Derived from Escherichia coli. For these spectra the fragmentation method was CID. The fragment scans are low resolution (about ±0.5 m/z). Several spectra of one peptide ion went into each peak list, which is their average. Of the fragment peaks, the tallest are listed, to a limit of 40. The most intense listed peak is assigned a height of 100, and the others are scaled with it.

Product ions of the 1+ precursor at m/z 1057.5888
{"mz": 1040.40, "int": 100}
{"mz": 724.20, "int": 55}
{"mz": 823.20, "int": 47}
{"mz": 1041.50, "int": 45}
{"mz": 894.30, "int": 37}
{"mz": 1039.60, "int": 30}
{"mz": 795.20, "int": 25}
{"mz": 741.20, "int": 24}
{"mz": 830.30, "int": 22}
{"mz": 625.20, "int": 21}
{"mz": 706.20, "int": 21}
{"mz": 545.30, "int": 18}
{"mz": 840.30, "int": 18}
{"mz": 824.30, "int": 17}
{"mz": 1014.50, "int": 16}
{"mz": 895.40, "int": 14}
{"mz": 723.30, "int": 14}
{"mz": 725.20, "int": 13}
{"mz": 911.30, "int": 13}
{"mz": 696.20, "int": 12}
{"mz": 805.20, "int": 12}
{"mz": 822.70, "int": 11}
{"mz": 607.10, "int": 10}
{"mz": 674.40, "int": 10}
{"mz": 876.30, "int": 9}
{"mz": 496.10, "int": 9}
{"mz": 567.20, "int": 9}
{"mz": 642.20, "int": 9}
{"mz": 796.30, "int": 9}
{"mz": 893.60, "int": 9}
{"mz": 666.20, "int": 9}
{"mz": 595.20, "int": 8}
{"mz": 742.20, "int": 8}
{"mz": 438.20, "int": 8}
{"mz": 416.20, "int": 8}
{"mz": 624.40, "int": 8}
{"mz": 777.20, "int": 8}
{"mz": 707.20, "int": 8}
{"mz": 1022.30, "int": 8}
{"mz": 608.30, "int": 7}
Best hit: NLGVEEVVAK (prob. 0.99)
Modifications: none; Monoisotopic mass: 1056.5815 Da; Matched intensity: 45%; Source protein: Putative monooxygenase YdhR (ydhR, P0ACX3); Location: 75-84; Taxon: Escherichia coli; Order not fixed by the main ion series: N1-L2, G3-E6
Fragment annotation:
- 1040.40: parent-NH3
- 724.20: b(7)-NH3
- 894.30: b(9)-NH3
- 741.20: b(7)
- 830.30: y(8)
- 840.30: b(8)
- 895.40: b(9)-NH3 13C
- 723.30: b(7)-H2O
- 725.20: b(7)-NH3 13C
- 911.30: b(9)
- 642.20: b(6)
- 742.20: b(7) 13C
- 416.20: y(4)